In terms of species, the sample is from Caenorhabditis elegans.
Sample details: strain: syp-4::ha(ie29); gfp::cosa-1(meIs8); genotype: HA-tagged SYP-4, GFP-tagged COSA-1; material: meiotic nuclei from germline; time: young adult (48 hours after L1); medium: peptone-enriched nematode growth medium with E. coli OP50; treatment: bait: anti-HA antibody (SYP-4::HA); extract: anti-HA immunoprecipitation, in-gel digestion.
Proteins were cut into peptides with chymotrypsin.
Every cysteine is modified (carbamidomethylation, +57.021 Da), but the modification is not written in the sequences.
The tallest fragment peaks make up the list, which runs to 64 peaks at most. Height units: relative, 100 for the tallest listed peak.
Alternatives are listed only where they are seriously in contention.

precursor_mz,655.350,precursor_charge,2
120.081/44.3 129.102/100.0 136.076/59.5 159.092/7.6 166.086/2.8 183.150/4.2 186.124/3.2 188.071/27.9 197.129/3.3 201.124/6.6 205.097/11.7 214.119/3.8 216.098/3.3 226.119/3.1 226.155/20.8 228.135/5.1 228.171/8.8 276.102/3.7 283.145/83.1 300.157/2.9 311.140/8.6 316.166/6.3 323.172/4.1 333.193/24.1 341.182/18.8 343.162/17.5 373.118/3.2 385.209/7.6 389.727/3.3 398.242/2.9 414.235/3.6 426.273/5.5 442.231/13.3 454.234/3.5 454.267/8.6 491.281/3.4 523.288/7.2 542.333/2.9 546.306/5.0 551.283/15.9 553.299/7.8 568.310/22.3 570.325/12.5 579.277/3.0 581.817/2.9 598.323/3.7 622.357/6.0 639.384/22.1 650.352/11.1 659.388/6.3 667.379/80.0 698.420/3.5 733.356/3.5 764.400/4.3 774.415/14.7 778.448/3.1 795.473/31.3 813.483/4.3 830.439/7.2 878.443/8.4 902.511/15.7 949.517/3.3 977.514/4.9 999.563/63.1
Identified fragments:
283.15 → a2
667.38 → PKDINV internal
999.56 → y8
136.08 → immonium Y
120.08 → immonium F
333.19 → y2
568.31 → PKDIN internal
226.16 → PK internal
341.18 → PKD internal
343.16 → DIN internal
902.51 → y7
774.42 → y6
442.23 → DINV internal
205.10 → y1
228.17 → VK internal
454.27 → PKDI internal
311.14 → b2
878.44 → b7
159.09 → immonium W
316.17 → y2-NH3
659.39 → y5
228.14 → IN internal
546.31 → y4
977.51 → b8
764.40 → b6
214.12 → NV internal
491.28 → y8-H2O^2
949.52 → a8
186.12 → NV-CO internal
581.82 → y9^2
Candidate sequences: {"FYPKDINVKW": "99%"}
Mods: none
Molecular formula: C65H92N14O15
Explained intensity: 63%
Bond coverage: 9 of 9
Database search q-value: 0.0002
Observed mass: 1308.685 Da
Cleavage: one end was not made by the enzyme
Order taken from the database: none